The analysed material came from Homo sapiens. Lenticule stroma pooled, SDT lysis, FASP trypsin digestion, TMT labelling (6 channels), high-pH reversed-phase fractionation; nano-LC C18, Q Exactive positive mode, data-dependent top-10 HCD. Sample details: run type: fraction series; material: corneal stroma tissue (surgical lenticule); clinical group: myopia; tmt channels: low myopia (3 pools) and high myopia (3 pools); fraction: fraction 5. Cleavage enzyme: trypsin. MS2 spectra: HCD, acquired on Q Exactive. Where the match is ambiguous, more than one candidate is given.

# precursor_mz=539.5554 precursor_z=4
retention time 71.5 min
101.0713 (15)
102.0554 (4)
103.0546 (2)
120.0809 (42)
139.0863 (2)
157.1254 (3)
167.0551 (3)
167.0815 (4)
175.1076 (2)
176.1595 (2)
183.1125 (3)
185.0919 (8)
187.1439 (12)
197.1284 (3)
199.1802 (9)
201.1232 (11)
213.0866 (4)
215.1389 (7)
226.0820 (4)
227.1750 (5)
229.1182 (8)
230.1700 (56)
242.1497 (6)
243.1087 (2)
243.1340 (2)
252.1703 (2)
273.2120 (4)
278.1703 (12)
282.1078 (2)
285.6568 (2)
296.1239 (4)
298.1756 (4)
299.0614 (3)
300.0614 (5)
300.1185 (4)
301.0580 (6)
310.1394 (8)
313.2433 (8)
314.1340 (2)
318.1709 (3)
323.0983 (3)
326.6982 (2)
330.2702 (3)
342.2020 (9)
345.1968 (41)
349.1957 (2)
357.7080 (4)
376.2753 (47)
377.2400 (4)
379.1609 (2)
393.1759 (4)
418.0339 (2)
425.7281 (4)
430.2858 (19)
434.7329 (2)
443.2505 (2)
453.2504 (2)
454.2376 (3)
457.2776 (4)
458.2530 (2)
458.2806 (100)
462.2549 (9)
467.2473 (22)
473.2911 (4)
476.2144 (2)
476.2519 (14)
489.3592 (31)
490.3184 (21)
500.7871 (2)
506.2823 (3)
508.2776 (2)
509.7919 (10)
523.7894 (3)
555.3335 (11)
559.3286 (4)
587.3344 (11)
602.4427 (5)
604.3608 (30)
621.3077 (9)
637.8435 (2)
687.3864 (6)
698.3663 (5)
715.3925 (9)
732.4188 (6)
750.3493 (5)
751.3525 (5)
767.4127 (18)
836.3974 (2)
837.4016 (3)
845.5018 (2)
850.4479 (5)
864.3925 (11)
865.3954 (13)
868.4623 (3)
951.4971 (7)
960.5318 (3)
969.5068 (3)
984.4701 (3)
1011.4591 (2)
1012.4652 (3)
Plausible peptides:
1. (+229.16)-DLPPDTTLLDLQNNK(+229.16) [very high]
Calculated monoisotopic mass: 2154.1938 Da; Error: -0.6 ppm; Bond coverage: 12 of 14; Protein match: Decorin (DCN, P07585); Location: 78-92; Protein's organism: Homo sapiens; Precursor neutral mass: 2154.192 Da; Residues whose order the peaks leave open: P4-D5
Assignments: Imm-Q at 101.0713; whole tag at 230.1700; PDT-H2O internal at 296.1239; PPD internal at 310.1394; PDT internal at 314.1340; LLD internal at 342.2020; b1 at 345.1968; y1 at 376.2753; a2 at 430.2858; TLLD internal at 443.2505; b2 at 458.2806; y2-NH3 at 473.2911; y2 at 490.3184; b3 at 555.3335; y3-NH3 at 587.3344; y3 at 604.3608; y4-NH3 at 715.3925; y4 at 732.4188; b5 at 767.4127; y5 at 845.5018; b6-H2O at 850.4479; b6 at 868.4623; b7-H2O at 951.4971; y6 at 960.5318; b7 at 969.5068
Likely interfering peptide: (+229.16)-FEDENFILK(+229.16), charge 3, m/z 538.30; its peaks: y2 at 489.3592; b2 at 506.2823; y3 at 602.4427; b3 at 621.3077; b4 at 750.3493; b5 at 864.3925; b6 at 1011.4591